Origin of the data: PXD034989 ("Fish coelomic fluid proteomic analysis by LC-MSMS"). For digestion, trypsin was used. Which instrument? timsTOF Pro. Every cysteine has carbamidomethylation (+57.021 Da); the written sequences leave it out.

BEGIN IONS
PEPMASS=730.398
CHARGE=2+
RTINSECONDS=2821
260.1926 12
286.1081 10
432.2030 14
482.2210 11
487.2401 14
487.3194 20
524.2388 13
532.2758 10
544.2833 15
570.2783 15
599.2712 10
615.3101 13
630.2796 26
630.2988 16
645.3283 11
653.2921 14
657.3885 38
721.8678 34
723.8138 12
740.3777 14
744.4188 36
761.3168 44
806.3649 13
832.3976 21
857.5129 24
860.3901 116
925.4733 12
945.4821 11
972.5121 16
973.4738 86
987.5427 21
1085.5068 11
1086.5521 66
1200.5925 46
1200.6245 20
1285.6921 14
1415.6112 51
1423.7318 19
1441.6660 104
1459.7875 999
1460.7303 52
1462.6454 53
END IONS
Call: REETNMVIINIK - 99%
Chemical formula: C62H110N18O20S
Calculated monoisotopic mass: 1458.7864 Da
Share of listed intensity explained: 66%
Bonds covered: 6 of 11
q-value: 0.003
From protein: Alpha-2-macroglobulin-like (LOC116038854, A0A8C9Y2E2)
Protein positions: 1384-1395
Neutral mass: 1458.781 Da
Order not fixed by the main ion series: R1-N5, I11-K12
Assignments: y2 at 260.1926, y4 at 487.3194, b5 at 630.2796, b6 at 761.3168, b7 at 860.3901, b8 at 973.4738, b8²⁺ at 487.2401, b9 at 1086.5521, b10 at 1200.5925, prec at 1459.7875